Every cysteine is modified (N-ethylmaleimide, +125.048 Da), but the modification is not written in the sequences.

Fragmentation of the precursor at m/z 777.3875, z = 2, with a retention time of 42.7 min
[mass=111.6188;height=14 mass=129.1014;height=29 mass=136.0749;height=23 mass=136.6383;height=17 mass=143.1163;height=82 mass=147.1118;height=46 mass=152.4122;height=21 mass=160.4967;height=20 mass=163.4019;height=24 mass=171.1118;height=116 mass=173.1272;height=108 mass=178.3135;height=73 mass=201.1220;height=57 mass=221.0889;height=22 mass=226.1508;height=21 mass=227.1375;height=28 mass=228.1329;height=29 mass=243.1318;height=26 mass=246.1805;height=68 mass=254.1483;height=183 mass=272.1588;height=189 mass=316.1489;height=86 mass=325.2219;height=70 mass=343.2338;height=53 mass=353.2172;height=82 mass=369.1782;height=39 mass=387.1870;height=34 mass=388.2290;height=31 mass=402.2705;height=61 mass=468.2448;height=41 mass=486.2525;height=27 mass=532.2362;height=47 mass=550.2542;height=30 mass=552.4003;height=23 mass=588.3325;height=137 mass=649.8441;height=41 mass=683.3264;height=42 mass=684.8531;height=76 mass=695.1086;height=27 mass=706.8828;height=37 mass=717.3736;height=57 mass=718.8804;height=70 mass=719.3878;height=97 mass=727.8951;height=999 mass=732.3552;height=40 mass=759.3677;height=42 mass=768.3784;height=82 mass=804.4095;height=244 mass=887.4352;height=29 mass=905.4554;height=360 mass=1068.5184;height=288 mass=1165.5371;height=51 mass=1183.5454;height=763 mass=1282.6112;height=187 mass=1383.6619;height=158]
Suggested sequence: VATVDYTSEGEGVVK 99%
Modified residues: none
Calculated monoisotopic mass: 1552.7621 Da
Mass error: -1.0 ppm
Order not fixed by the main ion series: V1-A2, G10-E11, G12-V13
Identified fragments:
[mass=111.6188;height=14(unassigned) mass=129.1014;height=29(y1-H2O) mass=136.0749;height=23(Imm-Y) mass=136.6383;height=17(unassigned) mass=143.1163;height=82(a2) mass=147.1118;height=46(y1) mass=152.4122;height=21(unassigned) mass=160.4967;height=20(unassigned) mass=163.4019;height=24(unassigned) mass=171.1118;height=116(b2) mass=173.1272;height=108(int(TV-CO)) mass=178.3135;height=73(unassigned) mass=201.1220;height=57(int(TV)) mass=221.0889;height=22(unassigned) mass=226.1508;height=21(unassigned) mass=227.1375;height=28(unassigned) mass=228.1329;height=29(unassigned) mass=243.1318;height=26(unassigned) mass=246.1805;height=68(y2) mass=254.1483;height=183(b3-H2O) mass=272.1588;height=189(b3) mass=316.1489;height=86(int(TVD)) mass=325.2219;height=70(unassigned) mass=343.2338;height=53(unassigned) mass=353.2172;height=82(b4-H2O) mass=369.1782;height=39(unassigned) mass=387.1870;height=34(int(ATVD)) mass=388.2290;height=31(unassigned) mass=402.2705;height=61(y4) mass=468.2448;height=41(b5-H2O) mass=486.2525;height=27(b5) mass=532.2362;height=47(unassigned) mass=550.2542;height=30(unassigned) mass=552.4003;height=23(unassigned) mass=588.3325;height=137(y6) mass=649.8441;height=41(unassigned) mass=683.3264;height=42(y13-H2O(2+)) mass=684.8531;height=76(unassigned) mass=695.1086;height=27(unassigned) mass=706.8828;height=37(unassigned) mass=717.3736;height=57(y7) mass=718.8804;height=70(unassigned) mass=719.3878;height=97(unassigned) mass=727.8951;height=999(unassigned) mass=732.3552;height=40(b7-H2O) mass=759.3677;height=42(unassigned) mass=768.3784;height=82(precursor-H2O(2+)) mass=804.4095;height=244(y8) mass=887.4352;height=29(y9-H2O) mass=905.4554;height=360(y9) mass=1068.5184;height=288(y10) mass=1165.5371;height=51(y11-H2O) mass=1183.5454;height=763(y11) mass=1282.6112;height=187(y12) mass=1383.6619;height=158(y13)]

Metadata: Organisms in this study: Yarrowia lipolytica and Rhodotorula toruloides. Digestion enzyme: trypsin. Fragmentation: HCD.